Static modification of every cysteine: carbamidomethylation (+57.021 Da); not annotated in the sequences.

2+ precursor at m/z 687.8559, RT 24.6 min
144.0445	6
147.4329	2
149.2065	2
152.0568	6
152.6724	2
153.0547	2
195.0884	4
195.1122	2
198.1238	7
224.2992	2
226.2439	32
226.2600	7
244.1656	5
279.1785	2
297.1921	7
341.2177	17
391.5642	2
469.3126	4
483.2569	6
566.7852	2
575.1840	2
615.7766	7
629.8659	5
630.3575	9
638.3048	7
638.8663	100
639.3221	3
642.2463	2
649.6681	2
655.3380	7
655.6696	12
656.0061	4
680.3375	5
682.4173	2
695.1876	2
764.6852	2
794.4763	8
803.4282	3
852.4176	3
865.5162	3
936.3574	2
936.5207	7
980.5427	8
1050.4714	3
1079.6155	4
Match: S(+79.97)KVDAPVEKPPK (very strong, 99%)
Formula: C58H100N15O21P
Mass error: +1.2 ppm
Cleavages seen: 7 of 11
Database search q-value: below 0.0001
Neutral mass: 1373.697 Da
Peaks accounted for:
144.0445	6 unknown
147.4329	2 unknown
149.2065	2 unknown
152.0568	6 unknown
152.6724	2 unknown
153.0547	2 unknown
195.0884	4 unknown
195.1122	2 int. PP
198.1238	7 b2-98
224.2992	2 unknown
226.2439	32 unknown
226.2600	7 unknown
244.1656	5 y2
279.1785	2 unknown
297.1921	7 b3-98
341.2177	17 y3
391.5642	2 unknown
469.3126	4 y4
483.2569	6 b5-98
566.7852	2 unknown
575.1840	2 unknown
615.7766	7 unknown
629.8659	5 unknown
630.3575	9 unknown
638.3048	7 unknown
638.8663	100 precursor-98^2
639.3221	3 unknown
642.2463	2 unknown
649.6681	2 unknown
655.3380	7 unknown
655.6696	12 unknown
656.0061	4 unknown
680.3375	5 unknown
682.4173	2 unknown
695.1876	2 unknown
764.6852	2 unknown
794.4763	8 y7
803.4282	3 unknown
852.4176	3 unknown
865.5162	3 y8
936.3574	2 unknown
936.5207	7 b9-98
980.5427	8 y9
1050.4714	3 unknown
1079.6155	4 y10

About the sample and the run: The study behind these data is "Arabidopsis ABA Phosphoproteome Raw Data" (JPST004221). The sample was prepared from Arabidopsis thaliana. The sample: strain: Col-0; genotype: wild type; material: root; treatment: abscisic acid (ABA); dose: 50 µM; time: 0 min; extract: phosphopeptide enrichment (HAMMOC). Digestion was done with trypsin. MS/MS on Q Exactive, fragmentation by HCD.